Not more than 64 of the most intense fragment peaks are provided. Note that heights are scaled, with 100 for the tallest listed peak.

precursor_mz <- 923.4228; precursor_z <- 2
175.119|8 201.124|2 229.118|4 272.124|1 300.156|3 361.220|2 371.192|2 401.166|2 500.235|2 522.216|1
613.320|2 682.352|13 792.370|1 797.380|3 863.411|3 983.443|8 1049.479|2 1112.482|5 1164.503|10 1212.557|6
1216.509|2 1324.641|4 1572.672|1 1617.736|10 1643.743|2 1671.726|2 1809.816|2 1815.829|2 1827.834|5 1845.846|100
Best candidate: VEAAEIVEGEDSAYSVR, carrying a sodium ion in place of a proton (+21.982 Da) at an undetermined site (strong)
From protein: Filamin-C (FLNC, Q14315); Position in protein: 2261-2277; Neutral mass: 1844.831 Da
Peak labels:
mz,ion
175.119,y_1
201.124,a_2
229.118,b_2
272.124,internal-EAA
300.156,b_3
361.220,y_3
371.192,b_4
522.216,b_5
682.352,y_6
797.380,y_7
863.411,b_8
983.443,y_9
1049.479,b_10
1112.482,y_10
1164.503,b_11
1324.641,y_12
1572.672,b_15
1617.736,y_15
1643.743,a_16
1671.726,b_16
1845.846,precursor

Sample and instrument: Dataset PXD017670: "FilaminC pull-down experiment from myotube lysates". The study's record names Homo sapiens and Mus musculus. Experimental condition: strain: C2 myotubes; material: myotube lysate pull-down eluate (gel band). Protein cleavage by trypsin. Acquisition instrument: Q Exactive. Fragments with a clear isotope pattern were recalculated as singly charged ions.